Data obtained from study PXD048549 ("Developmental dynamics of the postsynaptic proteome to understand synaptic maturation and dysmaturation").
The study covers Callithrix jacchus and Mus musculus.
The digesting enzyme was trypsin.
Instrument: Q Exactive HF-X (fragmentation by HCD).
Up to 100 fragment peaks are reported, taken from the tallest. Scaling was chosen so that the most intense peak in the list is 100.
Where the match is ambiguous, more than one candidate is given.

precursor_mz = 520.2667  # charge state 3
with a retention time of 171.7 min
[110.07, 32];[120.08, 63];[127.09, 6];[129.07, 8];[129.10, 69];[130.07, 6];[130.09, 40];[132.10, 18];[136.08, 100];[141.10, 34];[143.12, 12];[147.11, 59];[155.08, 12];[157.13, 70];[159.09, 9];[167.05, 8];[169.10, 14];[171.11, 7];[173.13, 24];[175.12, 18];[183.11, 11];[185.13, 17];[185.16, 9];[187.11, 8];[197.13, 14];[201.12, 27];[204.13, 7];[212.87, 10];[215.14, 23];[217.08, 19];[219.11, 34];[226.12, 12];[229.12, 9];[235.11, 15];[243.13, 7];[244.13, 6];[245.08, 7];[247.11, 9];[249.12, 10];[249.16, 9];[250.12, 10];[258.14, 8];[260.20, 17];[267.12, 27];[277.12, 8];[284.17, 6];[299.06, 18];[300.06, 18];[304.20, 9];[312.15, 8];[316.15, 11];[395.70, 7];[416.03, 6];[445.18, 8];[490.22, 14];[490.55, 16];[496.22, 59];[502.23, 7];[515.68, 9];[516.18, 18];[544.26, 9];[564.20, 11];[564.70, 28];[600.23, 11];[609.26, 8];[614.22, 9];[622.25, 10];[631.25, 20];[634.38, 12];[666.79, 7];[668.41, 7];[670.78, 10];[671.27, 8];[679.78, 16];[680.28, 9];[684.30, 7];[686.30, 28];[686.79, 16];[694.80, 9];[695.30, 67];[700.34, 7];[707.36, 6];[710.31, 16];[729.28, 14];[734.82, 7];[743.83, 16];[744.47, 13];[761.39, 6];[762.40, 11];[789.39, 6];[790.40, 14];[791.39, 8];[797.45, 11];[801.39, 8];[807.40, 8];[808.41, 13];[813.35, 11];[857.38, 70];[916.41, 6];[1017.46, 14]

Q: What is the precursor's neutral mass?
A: From (m/z − 1.00728) × 3 we get 1557.778 Da.

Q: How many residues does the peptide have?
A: 14 amino acid residues.

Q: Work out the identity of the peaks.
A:
147.11 y(1)
284.17 y(2)
445.18 y(3)
544.26 y(4)
700.34 y(6)
801.39 y(7)
916.41 y(8)
1017.46 y(9)
201.12 b(2)
129.10 y(1)-H2O
130.09 y(1)-NH3
183.11 b(2)-H2O
312.15 b(3)-H2O
173.13 a(2)
110.07 imm H

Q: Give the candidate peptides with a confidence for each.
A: LSEVITDTGVVC(cm)HK
Posterior probability: 0.99

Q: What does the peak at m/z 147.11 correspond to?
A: At m/z 147.11 the ion is y(1), which denotes the last residue (K), charge 1+.

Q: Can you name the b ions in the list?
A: b2.

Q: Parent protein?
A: Ras GTPase-activating protein 3 (Rasa3, Q60790, Mus musculus), residues 133 to 146 (not unique: other genes encoding it, 1).